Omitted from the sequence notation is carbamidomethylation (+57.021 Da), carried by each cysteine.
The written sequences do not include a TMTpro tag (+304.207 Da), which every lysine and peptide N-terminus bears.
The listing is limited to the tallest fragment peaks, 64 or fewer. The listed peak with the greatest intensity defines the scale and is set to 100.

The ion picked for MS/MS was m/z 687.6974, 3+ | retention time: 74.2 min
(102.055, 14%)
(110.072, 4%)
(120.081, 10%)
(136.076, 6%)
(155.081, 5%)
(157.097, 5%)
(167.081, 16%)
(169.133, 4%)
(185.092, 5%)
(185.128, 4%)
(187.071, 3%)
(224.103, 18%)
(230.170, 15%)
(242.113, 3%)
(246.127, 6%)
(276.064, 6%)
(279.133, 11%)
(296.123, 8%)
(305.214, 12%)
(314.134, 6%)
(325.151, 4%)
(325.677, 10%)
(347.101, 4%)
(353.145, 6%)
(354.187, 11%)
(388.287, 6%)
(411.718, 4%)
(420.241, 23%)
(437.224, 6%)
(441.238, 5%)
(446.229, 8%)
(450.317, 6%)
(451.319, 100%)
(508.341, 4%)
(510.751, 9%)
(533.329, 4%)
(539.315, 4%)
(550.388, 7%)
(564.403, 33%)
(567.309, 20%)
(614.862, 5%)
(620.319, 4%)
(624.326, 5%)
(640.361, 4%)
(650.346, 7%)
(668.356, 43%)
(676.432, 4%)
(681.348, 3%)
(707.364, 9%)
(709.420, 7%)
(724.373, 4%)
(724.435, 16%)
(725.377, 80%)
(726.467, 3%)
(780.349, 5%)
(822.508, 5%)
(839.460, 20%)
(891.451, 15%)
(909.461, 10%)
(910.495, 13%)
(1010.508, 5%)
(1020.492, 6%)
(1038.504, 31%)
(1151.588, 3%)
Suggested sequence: DFTGPSELADCLK
Estimated probability: 0.99
Modifications: only the fixed ones | Chemical formula: C78[13C]14H147N17[15N]4O29S | Precursor error: -2.0 ppm | Backbone bonds with an ion: 11 of 12 | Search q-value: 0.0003 | Observed mass: 2060.070 Da | Order taken from the database: P5-S6
Fragment matches:
ion	m/z
y1	451.319
y2	564.403
y3	724.435
y4	839.460
y5	910.495
b1	420.241
b2	567.309
b3	668.356
b4	725.377
b6	909.461
b7	1038.504
b8	1151.588
y4-NH3^2	411.718
b3-H2O	650.346
b4-H2O	707.364
b6-H2O	891.451
b7-H2O	1020.492
a2	539.315
a3	640.361
a7	1010.508
int GP	155.081
int PS-CO	157.097
int PS-H2O	167.081
int PS	185.092
int LA	185.128
int AD	187.071
int GPS-H2O	224.103
int GPS	242.113
int DC	276.064
int PSE-H2O	296.123
int PSE	314.134
int ADC	347.101
immonium E	102.055
immonium F	120.081
whole tag	305.214

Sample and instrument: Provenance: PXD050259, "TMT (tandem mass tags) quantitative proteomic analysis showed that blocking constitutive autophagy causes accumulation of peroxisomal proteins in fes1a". This one is from Arabidopsis thaliana. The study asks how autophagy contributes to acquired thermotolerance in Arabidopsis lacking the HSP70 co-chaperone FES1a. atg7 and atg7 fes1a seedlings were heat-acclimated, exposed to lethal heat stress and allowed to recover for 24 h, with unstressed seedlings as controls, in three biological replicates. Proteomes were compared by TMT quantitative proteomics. Sample conditions: material: seedlings; medium: MS solid medium. The sample was digested using trypsin. Run on Q Exactive HF, fragmented with HCD.